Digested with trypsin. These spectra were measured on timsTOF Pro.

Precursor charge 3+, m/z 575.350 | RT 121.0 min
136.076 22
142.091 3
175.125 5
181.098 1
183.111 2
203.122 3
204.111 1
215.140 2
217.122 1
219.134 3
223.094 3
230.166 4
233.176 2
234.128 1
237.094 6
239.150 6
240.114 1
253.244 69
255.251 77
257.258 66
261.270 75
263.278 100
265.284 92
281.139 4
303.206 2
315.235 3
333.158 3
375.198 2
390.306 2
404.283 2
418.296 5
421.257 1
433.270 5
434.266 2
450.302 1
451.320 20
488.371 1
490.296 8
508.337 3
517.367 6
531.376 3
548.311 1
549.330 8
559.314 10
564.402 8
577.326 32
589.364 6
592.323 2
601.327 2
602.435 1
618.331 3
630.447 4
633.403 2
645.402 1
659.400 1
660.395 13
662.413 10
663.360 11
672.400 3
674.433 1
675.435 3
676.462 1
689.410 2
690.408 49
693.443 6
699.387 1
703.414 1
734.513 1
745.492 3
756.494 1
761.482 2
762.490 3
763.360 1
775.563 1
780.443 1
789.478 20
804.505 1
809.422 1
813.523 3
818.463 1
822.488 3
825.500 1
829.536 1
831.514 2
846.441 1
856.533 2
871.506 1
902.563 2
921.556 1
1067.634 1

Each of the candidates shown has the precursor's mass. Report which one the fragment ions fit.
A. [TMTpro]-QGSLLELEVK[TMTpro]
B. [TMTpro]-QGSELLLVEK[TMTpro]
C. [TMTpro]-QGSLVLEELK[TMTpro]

Choice C, [TMTpro]-QGSLVLEELK[TMTpro]. Matches among the b and y ions: 6 for A, 4 for B and 10 for C.

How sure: 99%
Fragment matches: 433.270 -> b(1); 451.320 -> y(1); 490.296 -> b(2); 549.330 -> a(3); 559.314 -> b(3)-H2O; 564.402 -> y(2); 577.326 -> b(3); 662.413 -> a(4); 672.400 -> b(4)-H2O; 675.435 -> y(3)-H2O; 690.408 -> b(4); 693.443 -> y(3); 761.482 -> a(5); 789.478 -> b(5); 822.488 -> y(4); 902.563 -> b(6)